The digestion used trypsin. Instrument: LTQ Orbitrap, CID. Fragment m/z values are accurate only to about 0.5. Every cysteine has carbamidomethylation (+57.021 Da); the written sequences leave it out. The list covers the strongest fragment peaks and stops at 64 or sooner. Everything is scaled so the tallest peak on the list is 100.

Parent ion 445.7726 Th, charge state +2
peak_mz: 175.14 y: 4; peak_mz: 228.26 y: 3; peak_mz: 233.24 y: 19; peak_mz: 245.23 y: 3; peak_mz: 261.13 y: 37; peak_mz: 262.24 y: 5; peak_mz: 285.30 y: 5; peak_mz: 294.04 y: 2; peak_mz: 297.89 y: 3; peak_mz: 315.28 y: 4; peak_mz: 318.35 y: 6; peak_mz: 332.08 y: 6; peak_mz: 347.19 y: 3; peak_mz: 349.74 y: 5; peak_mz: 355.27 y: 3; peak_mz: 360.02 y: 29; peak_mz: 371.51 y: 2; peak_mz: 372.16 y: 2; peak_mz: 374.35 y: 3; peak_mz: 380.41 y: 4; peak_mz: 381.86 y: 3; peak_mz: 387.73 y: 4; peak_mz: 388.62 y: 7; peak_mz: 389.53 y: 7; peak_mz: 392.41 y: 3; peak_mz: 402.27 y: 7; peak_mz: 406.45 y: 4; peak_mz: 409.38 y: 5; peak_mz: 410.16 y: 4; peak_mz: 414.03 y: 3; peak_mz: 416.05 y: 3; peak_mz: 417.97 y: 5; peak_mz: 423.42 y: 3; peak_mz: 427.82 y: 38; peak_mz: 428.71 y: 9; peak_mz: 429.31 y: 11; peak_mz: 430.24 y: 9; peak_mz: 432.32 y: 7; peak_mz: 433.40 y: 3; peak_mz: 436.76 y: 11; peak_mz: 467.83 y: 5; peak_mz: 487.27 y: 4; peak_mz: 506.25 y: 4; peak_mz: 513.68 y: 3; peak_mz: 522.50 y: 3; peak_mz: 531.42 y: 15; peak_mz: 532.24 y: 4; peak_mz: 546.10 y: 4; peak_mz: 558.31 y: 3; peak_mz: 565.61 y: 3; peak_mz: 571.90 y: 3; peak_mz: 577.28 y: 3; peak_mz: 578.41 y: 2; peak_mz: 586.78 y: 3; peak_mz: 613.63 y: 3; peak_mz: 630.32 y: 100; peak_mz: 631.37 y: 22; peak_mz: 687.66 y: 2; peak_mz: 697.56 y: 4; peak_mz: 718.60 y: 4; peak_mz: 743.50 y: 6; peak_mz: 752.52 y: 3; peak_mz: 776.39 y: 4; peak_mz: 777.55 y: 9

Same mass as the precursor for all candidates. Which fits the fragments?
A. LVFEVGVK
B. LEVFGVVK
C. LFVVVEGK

Answer: C
Matched ions (b and y): 5 for A, 4 for B and 10 for C.

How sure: 98%
Fragment matches: a2 at 233.24, b2 at 261.13, b3 at 360.02, y4 at 432.32, y4+i at 433.40, precursor-H2O²⁺ at 436.76, y5 at 531.42, y5+i at 532.24, b5 at 558.31, y6 at 630.32, y6+i at 631.37, y7 at 777.55